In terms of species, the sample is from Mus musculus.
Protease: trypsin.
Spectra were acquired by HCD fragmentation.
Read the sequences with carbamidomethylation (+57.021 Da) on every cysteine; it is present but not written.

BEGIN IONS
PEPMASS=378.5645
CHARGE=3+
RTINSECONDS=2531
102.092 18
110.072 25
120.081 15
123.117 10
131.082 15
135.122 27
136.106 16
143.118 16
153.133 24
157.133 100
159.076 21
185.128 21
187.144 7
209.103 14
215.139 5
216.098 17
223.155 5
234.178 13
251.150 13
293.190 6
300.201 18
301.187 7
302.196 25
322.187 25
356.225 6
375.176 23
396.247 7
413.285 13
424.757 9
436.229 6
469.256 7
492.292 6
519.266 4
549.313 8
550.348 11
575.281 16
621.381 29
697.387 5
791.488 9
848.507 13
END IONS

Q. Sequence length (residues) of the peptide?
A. Peptide length = 11 residues.

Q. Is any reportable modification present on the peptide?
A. Yes, report a heavy SILAC label on K11.

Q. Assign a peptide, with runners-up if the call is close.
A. ALTGGIAHLFK(+6) (prob. 99%)

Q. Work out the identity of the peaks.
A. {"Imm-H": 110.072, "Imm-F": 120.081, "internal TG-CO": 131.082, "y1-H2O+": 135.122, "y1-NH3+": 136.106, "y1+": 153.133, "a2+": 157.133, "internal TG": 159.076, "b2+": 185.128, "internal LT-CO": 187.144, "internal AH": 209.103, "internal LT": 215.139, "internal TGG": 216.098, "internal HL-CO": 223.155, "internal HL": 251.150, "y2+": 300.201, "internal IAH": 322.187, "y7++": 396.247, "y3+": 413.285, "y8++": 424.757, "internal AHLF": 469.256, "y4+": 550.348, "y5+": 621.381, "y7+": 791.488, "y8+": 848.507}

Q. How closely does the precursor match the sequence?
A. Taking 378.5639 as the calculated m/z, the error equals +1.5 ppm.

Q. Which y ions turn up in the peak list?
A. y1, y2, y3, y4, y5, y7 and y8.

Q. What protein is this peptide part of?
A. Dihydrolipoyl dehydrogenase, mitochondrial (Dld, O08749), residues 133 to 143.

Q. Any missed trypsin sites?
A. No site was missed.